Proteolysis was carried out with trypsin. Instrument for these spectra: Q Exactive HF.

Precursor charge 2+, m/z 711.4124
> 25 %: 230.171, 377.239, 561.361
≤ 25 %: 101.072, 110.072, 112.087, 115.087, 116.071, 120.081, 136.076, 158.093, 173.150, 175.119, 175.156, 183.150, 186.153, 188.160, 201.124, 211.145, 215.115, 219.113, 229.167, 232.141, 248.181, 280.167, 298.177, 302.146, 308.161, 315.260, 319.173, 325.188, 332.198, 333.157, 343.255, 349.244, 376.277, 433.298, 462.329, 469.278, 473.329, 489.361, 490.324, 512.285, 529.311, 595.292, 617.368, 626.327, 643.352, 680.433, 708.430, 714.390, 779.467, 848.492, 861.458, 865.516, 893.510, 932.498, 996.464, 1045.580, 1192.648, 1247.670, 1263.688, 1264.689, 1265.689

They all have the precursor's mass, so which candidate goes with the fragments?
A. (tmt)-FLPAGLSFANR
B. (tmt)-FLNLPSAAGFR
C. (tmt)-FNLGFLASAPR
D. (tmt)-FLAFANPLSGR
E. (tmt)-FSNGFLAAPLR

Answer: D

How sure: 99%
Peak annotations: immonium R-NH3 (112.087), immonium F (120.081), y1-NH3 (158.093), y1 (175.119), PL-CO internal (183.150), LS internal (201.124), PL internal (211.145), y2-NH3 (215.115), AF internal (219.113), whole tag (230.171), y2 (232.141), PLS-H2O internal (280.167), PLS internal (298.177), y3-NH3 (302.146), y3 (319.173), NPL internal (325.188), LAF internal (332.198), FAN internal (333.157), a1 (349.244), b1 (377.239), a2 (462.329), b2 (490.324), y5-NH3 (512.285), y5 (529.311), b3 (561.361), y6-NH3 (626.327), y6 (643.352), a4 (680.433), b4 (708.430), y7 (714.390), b5 (779.467), y8 (861.458), a6 (865.516), b6 (893.510), y9 (932.498), y10 (1045.580)